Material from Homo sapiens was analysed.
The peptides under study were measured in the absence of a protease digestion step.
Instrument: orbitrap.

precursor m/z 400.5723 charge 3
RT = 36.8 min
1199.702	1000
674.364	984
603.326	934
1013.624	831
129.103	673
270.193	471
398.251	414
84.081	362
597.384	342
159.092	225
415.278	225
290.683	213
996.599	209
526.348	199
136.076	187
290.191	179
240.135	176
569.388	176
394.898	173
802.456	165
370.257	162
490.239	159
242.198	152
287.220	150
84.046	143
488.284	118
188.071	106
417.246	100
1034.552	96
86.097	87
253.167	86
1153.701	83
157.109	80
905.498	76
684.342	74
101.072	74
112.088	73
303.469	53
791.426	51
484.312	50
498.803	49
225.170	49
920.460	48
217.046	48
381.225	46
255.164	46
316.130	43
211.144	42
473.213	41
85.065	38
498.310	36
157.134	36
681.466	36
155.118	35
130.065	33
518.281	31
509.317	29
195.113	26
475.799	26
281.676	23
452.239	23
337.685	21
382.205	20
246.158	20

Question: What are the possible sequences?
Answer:
#1 RLQKALREW (99%)

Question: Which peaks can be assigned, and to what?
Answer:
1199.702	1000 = p
674.364	984 = y5
603.326	934 = y4
1013.624	831 = unassigned
129.103	673 = unassigned
270.193	471 = b2
398.251	414 = b3
84.081	362 = immonium K-NH3
597.384	342 = b5
159.092	225 = immonium W
415.278	225 = unassigned
290.683	213 = b5-NH3^2
996.599	209 = unassigned
526.348	199 = b4
136.076	187 = unassigned
290.191	179 = b5-H2O^2
240.135	176 = unassigned
569.388	176 = a5
394.898	173 = p-NH3^3
802.456	165 = y6
370.257	162 = a3
490.239	159 = y3
242.198	152 = a2
287.220	150 = unassigned
84.046	143 = immonium E-H2O
488.284	118 = unassigned
188.071	106 = unassigned
417.246	100 = unassigned
1034.552	96 = unassigned
86.097	87 = immonium L/I
253.167	86 = b2-NH3
1153.701	83 = unassigned
157.109	80 = unassigned
905.498	76 = unassigned
684.342	74 = unassigned
101.072	74 = immonium Q
112.088	73 = immonium R-NH3
303.469	53 = unassigned
791.426	51 = unassigned
484.312	50 = unassigned
498.803	49 = unassigned
225.170	49 = unassigned
920.460	48 = unassigned
217.046	48 = unassigned
381.225	46 = b3-NH3
255.164	46 = b4-NH3^2
316.130	43 = y2-H2O
211.144	42 = unassigned
473.213	41 = y3-NH3
85.065	38 = unassigned
498.310	36 = b8^2
157.134	36 = unassigned
681.466	36 = unassigned
155.118	35 = unassigned
130.065	33 = unassigned
518.281	31 = unassigned
509.317	29 = b4-NH3
195.113	26 = unassigned
475.799	26 = unassigned
281.676	23 = unassigned
452.239	23 = unassigned
337.685	21 = y5^2
382.205	20 = unassigned
246.158	20 = unassigned

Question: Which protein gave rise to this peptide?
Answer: NGFI-A-binding protein 2 (NAB2, Q15742), residues 98 to 106.